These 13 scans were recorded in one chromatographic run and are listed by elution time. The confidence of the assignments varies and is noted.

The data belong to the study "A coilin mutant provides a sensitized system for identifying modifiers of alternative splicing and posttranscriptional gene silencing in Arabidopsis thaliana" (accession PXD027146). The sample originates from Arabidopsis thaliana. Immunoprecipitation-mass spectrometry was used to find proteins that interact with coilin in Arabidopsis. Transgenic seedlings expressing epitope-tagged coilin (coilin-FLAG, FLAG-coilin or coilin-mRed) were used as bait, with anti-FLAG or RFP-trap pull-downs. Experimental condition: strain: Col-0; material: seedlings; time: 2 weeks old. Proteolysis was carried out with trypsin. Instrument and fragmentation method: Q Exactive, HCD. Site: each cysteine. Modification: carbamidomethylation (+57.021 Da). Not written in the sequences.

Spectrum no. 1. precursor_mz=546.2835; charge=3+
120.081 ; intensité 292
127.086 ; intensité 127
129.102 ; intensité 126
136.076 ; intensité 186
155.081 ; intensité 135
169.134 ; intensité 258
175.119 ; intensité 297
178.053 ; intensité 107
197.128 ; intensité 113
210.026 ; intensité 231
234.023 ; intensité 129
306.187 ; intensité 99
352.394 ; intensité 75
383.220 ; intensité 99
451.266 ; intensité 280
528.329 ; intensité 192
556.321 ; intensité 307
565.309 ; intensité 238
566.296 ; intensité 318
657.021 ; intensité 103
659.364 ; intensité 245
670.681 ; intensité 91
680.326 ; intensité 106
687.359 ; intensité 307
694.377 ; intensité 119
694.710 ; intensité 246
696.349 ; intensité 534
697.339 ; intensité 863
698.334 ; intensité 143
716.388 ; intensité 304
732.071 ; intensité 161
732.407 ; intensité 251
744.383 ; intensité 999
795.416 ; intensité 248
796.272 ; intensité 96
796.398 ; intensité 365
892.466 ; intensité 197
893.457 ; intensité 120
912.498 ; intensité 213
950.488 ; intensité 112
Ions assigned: 127.086 = int GP-28, 136.076 = immonium Y, 155.081 = int GP, 169.134 = int PV-28, 175.119 = y1, 197.128 = int PV, 451.266 = y3, 528.329 = a6, 556.321 = b6, 566.296 = y4, 659.364 = a7, 687.359 = b7, 697.339 = y5, 716.388 = a8, 744.383 = b8, 796.398 = y6, 893.457 = y7, 950.488 = y8
Best candidate: ALRGSAMGPVMN[Deamidated]YLR
Certainty: probable
Competing matches: ALRGSAMGPVMNYLR via the M+1 peak - unlikely
Formula: C70H117N21O20S2
Cleavages seen: 8 of 14
Protein match: Coilin (COIL, Q8RWK8)
Measured neutral mass: 1635.829 Da

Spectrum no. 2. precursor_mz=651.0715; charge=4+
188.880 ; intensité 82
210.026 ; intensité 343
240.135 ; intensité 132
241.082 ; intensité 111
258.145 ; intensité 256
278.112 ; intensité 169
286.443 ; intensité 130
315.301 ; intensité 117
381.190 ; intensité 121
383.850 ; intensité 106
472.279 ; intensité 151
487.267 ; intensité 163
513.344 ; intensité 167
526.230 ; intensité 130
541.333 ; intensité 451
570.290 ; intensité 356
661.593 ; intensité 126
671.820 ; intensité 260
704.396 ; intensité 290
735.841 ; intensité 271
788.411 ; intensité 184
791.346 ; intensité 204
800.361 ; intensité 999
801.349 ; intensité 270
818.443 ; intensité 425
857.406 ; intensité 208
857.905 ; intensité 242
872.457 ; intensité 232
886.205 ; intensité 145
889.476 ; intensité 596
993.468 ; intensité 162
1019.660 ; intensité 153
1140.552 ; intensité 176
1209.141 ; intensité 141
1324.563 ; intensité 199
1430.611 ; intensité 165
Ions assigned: 258.145 = y2-18, 278.112 = int YN, 472.279 = y4, 513.344 = a5, 541.333 = b5, 570.290 = y9^2+, 704.396 = b6, 735.841 = y12^2+, 788.411 = y6, 791.346 = y13-18^2+, 800.361 = y13^2+, 818.443 = b7, 872.457 = b8-17, 889.476 = b8
Best candidate: KADLLYNAIEESN[Deamidated]GFFRCPVEK
Certainty: possible
Measured neutral mass: 2600.257 Da

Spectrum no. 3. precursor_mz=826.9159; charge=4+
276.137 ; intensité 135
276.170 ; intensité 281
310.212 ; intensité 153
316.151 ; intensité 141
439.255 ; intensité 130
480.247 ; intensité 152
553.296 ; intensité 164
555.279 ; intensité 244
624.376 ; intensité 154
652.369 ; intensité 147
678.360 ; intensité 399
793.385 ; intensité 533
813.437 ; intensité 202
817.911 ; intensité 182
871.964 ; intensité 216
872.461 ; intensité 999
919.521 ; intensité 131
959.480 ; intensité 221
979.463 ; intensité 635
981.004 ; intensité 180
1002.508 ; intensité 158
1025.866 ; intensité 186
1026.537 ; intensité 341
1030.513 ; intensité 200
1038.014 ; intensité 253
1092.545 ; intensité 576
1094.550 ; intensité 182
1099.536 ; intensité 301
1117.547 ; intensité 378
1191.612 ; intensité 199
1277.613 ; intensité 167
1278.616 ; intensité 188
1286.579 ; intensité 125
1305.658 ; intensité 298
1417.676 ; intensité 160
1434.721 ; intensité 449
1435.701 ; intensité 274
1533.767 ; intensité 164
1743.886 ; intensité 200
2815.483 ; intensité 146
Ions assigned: 276.170 = b2, 310.212 = int PLV, 316.151 = int SLD, 439.255 = int EPLV, 480.247 = b9^2+, 553.296 = int PLVEN, 555.279 = int PLAGTD, 652.369 = int PLVENV, 678.360 = y6, 793.385 = y7, 872.461 = y15^2+, 959.480 = b9, 979.463 = y8, 1030.513 = b10, 1038.014 = y18^2+, 1092.545 = y9, 1094.550 = y19^2+, 1099.536 = b11-18, 1117.547 = b11, 1191.612 = y10, 1305.658 = y11, 1417.676 = y12-17, 1533.767 = y13, 1743.886 = y15
Best candidate: FKPLAGTDEASLDSEPLVENVLWN[Deamidated]GNMTKK
Certainty: probable
Formula: C146H230N36O49S
Cleavages seen: 13 of 29
Protein match: Coilin (COIL, Q8RWK8)
Measured neutral mass: 3303.634 Da

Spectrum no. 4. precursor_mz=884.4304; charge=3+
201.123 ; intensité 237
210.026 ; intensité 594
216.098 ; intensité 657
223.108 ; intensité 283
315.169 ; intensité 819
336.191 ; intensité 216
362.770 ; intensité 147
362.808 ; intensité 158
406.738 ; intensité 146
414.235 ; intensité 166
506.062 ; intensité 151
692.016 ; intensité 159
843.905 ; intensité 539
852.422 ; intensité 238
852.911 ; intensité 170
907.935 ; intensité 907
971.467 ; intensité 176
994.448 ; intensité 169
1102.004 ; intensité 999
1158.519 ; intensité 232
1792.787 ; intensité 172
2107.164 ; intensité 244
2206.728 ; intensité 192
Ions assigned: 216.098 = b2, 223.108 = y2, 315.169 = b3, 336.191 = y3, 414.235 = b4, 843.905 = b16^2+, 907.935 = b17^2+, 1102.004 = b20^2+
Best candidate: SQVVKEGYTIHGNTGDQWSDLLGF
Certainty: probable
Formula: C118H175N31O39
Cleavages seen: 8 of 23
Measured neutral mass: 2650.269 Da

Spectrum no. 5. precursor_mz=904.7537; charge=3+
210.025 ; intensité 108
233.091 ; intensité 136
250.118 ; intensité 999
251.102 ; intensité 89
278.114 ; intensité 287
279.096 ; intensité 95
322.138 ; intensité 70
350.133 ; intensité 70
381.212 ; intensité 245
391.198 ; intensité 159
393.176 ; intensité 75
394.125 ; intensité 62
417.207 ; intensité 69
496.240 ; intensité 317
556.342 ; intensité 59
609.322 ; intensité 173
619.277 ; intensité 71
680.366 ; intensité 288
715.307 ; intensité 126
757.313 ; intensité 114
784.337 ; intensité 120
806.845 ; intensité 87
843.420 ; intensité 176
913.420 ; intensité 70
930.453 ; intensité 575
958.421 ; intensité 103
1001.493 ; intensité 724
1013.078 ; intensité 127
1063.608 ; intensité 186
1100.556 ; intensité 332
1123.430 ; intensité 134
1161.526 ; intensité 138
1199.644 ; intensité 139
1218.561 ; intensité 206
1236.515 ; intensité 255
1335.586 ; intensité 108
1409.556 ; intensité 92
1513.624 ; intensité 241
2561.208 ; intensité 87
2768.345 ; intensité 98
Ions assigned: 233.091 = int SY-18, 250.118 = a2, 251.102 = int SY, 278.114 = b2, 279.096 = int DY, 322.138 = int ASY, 350.133 = int DYA, 381.212 = y3, 391.198 = b3, 393.176 = int ASYA, 394.125 = int DYD, 496.240 = y4, 609.322 = y5, 680.366 = y6, 757.313 = b13^2+, 806.845 = b14^2+, 843.420 = y7, 913.420 = y8-17, 930.453 = y8, 1001.493 = y9, 1100.556 = y10, 1161.526 = y21^2+, 1199.644 = y11, 1513.624 = b13
Best candidate: NYIN[Ammonia-loss]GGQFDKDYDVVASYAIDYAK
Certainty: unlikely
Competing matches: NYINGGQ[Ammonia-loss]FDKDYDVVASYAIDYAK - unlikely
Measured neutral mass: 2711.239 Da

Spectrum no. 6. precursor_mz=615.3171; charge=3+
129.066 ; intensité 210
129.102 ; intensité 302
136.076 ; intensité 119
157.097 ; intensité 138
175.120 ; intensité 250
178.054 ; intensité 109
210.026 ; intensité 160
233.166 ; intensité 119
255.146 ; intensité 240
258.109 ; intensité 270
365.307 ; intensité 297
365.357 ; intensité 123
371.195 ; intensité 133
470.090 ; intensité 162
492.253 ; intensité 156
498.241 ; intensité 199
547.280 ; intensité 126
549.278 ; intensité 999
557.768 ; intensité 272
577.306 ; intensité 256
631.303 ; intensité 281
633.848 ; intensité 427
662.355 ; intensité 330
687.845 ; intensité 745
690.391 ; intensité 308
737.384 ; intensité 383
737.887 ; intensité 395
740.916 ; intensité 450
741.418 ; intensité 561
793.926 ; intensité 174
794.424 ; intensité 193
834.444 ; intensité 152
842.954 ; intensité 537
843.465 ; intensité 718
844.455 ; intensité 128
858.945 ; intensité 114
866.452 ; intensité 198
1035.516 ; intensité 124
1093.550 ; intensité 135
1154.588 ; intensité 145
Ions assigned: 129.066 = b2, 136.076 = immonium Y, 175.120 = y1, 255.146 = y2-17, 258.109 = b3, 371.195 = b4, 492.253 = y4, 549.278 = y5, 557.768 = y10^2+, 631.303 = y11^2+, 662.355 = y6, 687.845 = y12^2+, 737.384 = y13^2+, 737.887 = y13^2+ isotope, 793.926 = y14^2+, 794.424 = y14^2+ isotope, 866.452 = y8, 1035.516 = b10
Best candidate: GAELVLFPEGFIGGYPR + a sodium ion in place of a proton (+21.982 Da) (site open)
Certainty: probable
Measured neutral mass: 1842.929 Da

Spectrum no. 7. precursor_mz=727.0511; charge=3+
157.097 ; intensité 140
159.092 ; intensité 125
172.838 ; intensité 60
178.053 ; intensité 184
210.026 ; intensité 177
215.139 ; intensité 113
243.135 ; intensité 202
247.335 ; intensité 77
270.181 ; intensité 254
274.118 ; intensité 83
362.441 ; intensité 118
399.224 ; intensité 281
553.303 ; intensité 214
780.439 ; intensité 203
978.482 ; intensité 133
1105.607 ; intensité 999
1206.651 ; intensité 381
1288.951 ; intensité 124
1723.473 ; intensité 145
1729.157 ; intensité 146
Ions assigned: 157.097 = b1, 159.092 = immonium W, 215.139 = int LT, 243.135 = int IE, 270.181 = b2, 274.118 = int SW, 399.224 = b3, 553.303 = y10^2+, 780.439 = y7, 1105.607 = y10, 1206.651 = y11
Best candidate: [Carbamyl]-LIELTSSWTPEVSSFRVGK
Certainty: possible
Measured neutral mass: 2178.131 Da

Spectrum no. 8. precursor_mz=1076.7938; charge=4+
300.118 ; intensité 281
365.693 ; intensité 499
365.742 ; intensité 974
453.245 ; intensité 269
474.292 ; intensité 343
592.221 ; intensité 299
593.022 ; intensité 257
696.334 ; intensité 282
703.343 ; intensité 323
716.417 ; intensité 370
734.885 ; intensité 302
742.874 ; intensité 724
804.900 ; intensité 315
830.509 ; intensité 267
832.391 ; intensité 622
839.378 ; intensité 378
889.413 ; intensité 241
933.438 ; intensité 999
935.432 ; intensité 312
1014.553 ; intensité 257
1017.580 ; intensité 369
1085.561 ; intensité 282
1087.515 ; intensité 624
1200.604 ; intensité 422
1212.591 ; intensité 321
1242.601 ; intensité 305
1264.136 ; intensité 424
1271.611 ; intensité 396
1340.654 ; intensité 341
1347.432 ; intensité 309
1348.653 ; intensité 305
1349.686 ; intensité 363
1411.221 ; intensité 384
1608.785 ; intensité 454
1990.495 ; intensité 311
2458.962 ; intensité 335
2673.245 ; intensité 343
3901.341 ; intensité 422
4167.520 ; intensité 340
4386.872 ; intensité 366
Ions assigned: 300.118 = int PSD, 453.245 = int PGLAN, 474.292 = y4, 592.221 = int PSDYE, 703.343 = b5, 716.417 = y6, 742.874 = b13^2+, 804.900 = y14^2+, 832.391 = b6, 933.438 = b7, 1017.580 = y9, 1087.515 = b9, 1200.604 = b10, 1608.785 = y14
Best candidate: [Carbamyl]-FRQDIETPGLANVAATVMNLHGFVAPSDYETSLIEVVEK
Certainty: unlikely
Measured neutral mass: 4303.146 Da

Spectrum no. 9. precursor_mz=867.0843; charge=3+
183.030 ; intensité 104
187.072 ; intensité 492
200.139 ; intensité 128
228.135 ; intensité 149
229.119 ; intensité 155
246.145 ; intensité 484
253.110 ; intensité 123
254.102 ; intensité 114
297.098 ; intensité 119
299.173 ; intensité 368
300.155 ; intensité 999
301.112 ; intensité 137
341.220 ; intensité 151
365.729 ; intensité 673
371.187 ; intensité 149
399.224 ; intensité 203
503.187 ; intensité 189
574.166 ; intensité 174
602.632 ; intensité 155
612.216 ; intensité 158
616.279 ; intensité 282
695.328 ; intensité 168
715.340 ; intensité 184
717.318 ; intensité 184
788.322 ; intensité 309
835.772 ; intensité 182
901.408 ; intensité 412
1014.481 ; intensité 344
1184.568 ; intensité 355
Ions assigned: 187.072 = b2, 228.135 = y2-18, 229.119 = y2-17, 246.145 = y2, 299.173 = int LAN, 300.155 = b3, 301.112 = int ENG, 341.220 = y3-18, 399.224 = b4, 788.322 = b8, 901.408 = b9, 1184.568 = b12-18
Best candidate: GELVGGCDILTSM[Oxidation]YENGELANILN via the M+1 peak
Certainty: likely
Competing matches: GELVGGCDILTSM[Oxidation]YEN[Deamidated]GELANILN - unlikely; GELVGGCDILTSM[Oxidation]YENGELAN[Deamidated]ILN - unlikely
Measured neutral mass: 2598.231 Da (M+1 peak)

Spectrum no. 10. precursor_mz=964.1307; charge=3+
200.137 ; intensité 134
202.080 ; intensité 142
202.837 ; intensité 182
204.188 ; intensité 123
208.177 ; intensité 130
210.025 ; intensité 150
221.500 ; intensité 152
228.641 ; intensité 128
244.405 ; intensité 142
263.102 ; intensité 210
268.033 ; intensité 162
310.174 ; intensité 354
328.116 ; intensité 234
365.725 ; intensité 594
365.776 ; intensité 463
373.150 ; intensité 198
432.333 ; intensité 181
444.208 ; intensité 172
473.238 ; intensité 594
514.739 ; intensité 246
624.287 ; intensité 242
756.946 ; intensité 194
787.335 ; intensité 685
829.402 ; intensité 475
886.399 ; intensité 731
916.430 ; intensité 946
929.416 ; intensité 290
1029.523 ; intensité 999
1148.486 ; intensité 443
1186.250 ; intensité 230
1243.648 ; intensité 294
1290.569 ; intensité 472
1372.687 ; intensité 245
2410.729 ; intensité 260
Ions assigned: none made
Best candidate: unknown
Measured neutral mass: 2889.370 Da

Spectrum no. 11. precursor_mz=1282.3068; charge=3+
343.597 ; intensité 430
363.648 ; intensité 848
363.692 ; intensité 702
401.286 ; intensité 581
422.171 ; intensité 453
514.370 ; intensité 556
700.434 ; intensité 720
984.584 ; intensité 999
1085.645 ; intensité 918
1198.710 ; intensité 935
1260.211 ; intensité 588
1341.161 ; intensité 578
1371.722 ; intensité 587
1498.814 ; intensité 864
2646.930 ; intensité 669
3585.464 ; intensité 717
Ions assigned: 401.286 = y3, 514.370 = y4, 700.434 = y6, 984.584 = y9, 1198.710 = y11, 1498.814 = y14
Best candidate: GFLASVDSYMNLQLGNTEEYIDGQLTGNLGEILIR via the M+1 peak
Certainty: possible
Competing matches: GFLASVDSYMNLQLGN[Deamidated]TEEYIDGQLTGNLGEILIR - unlikely; GFLASVDSYMN[Deamidated]LQLGNTEEYIDGQLTGNLGEILIR - unlikely
Measured neutral mass: 3843.899 Da (M+1 peak)

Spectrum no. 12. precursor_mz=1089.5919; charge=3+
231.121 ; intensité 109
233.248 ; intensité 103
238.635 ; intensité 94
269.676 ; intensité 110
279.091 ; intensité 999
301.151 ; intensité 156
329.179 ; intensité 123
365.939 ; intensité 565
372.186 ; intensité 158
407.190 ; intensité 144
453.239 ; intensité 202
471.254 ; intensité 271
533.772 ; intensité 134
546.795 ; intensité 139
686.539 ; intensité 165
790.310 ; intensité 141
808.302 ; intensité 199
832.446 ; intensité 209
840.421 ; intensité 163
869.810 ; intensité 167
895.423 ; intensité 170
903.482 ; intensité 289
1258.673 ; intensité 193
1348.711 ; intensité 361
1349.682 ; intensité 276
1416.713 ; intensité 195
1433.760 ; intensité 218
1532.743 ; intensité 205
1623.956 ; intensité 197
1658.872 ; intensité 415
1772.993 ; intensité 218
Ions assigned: 329.179 = b4, 407.190 = int YTAA, 453.239 = b6-18, 471.254 = b6, 832.446 = y8, 903.482 = y9, 1258.673 = y24-17^2+, 1348.711 = y25^2+, 1433.760 = y27^2+, 1658.872 = y16
Best candidate: VGATAAVYTAAILEYLTAEVLELAGNASKDLK via the M+1 peak
Certainty: possible
Measured neutral mass: 3265.754 Da (M+1 peak)

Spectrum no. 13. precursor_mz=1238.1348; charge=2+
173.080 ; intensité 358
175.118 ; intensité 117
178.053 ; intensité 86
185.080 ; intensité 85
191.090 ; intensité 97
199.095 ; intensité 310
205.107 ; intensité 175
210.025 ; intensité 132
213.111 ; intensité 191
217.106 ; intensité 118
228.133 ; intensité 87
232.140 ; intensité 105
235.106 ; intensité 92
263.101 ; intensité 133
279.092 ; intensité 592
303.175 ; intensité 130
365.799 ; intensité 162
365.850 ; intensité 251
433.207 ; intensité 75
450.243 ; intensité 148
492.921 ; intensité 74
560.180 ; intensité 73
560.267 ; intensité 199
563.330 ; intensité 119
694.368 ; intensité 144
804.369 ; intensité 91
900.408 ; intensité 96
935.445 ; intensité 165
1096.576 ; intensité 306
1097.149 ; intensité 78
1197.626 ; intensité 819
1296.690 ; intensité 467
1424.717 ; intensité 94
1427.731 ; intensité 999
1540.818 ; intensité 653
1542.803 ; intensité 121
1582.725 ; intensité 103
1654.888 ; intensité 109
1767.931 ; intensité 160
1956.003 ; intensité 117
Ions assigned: 175.118 = y1, 228.133 = int NL, 232.140 = y2, 235.106 = a2, 263.101 = b2, 303.175 = y3, 433.207 = b4, 450.243 = y4, 563.330 = y5, 694.368 = y6, 935.445 = b9, 1096.576 = y10, 1197.626 = y11, 1296.690 = y12, 1427.731 = y13, 1540.818 = y14, 1767.931 = y16, 1956.003 = y18
Best candidate: DFIGSSTNLIMVTSTTLMLFAGR
Certainty: confident
Formula: C109H179N27O34S2
Cleavages seen: 15 of 22
Measured neutral mass: 2474.255 Da